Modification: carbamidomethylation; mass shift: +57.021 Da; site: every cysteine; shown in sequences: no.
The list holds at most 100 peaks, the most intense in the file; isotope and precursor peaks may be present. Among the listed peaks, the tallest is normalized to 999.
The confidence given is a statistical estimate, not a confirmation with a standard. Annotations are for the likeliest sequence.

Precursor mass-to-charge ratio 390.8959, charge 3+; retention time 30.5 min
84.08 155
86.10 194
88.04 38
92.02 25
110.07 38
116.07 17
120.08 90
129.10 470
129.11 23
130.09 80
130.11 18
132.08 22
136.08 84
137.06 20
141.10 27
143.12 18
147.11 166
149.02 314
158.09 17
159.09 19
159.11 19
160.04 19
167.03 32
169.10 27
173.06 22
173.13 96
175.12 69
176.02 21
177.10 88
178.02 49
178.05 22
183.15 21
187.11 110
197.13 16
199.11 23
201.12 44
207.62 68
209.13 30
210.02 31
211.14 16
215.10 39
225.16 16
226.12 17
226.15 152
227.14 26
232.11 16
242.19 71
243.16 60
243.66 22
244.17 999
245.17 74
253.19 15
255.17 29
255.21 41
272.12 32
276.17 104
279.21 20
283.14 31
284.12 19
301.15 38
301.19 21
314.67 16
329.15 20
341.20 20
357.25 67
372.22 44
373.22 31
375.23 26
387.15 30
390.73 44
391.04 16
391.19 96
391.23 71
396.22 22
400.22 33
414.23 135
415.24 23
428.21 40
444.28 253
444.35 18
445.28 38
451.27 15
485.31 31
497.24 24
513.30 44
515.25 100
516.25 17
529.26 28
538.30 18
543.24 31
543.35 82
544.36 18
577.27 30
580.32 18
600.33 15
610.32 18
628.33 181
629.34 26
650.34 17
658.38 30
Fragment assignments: 147.11 is y1 | 244.17 is y2 | 357.25 is y3 | 444.28 is y4 | 543.35 is y5 | 658.38 is y6 | 242.19 is b2 | 414.23 is b4 | 207.62 is b4(2+) | 513.30 is b5 | 628.33 is b6 | 314.67 is b6(2+) | 129.10 is y1-H2O | 130.09 is y1-NH3 | 226.15 is y2-H2O | 227.14 is y2-NH3 | 225.16 is b2-NH3 | 141.10 is b3-H2O(2+) | 396.22 is b4-H2O | 199.11 is b4-NH3(2+) | 610.32 is b6-H2O | 485.31 is a5 | 600.33 is a6 | 159.11 is internal VS-CO | 169.10 is internal VS-H2O | 173.06 is internal GD | 173.13 is internal SL-CO | 183.15 is internal LP-CO | 187.11 is internal VS | 201.12 is internal SL | 211.14 is internal LP | 215.10 is internal DV | 272.12 is internal GDV | 301.15 is internal KGD | 387.15 is internal GDVD | 400.22 is internal KGDV | 84.08 is imm(K-NH3) | 86.10 is imm(L/I) | 88.04 is imm(D) | 130.11 is y1-H2O iso1 | 245.17 is y2 iso1 | 415.24 is b4 iso1 | 445.28 is y4 iso1 | 544.36 is y5 iso1 | 629.34 is b6 iso1
Putative peptide: LKGDVDVSLPK
Match confidence: 99%
Modifications: none
Theoretical neutral mass: 1169.6656 Da
Precursor error: +0.2 ppm
Share of listed intensity explained: 65%
Bonds covered: 8 of 10
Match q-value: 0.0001
Protein: AHNAK nucleoprotein (Ahnak, E9Q616)
Residues: 4049-4059
Taxon: Mus musculus

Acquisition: The biological source of the sample is Mus musculus. Sample details: material: keratinocytes; genotype: Cre-inducible TurboID-MAP3K1 transgenic. Proteins were subjected to digestion with trypsin. Instrument: Orbitrap Eclipse; fragmentation: HCD.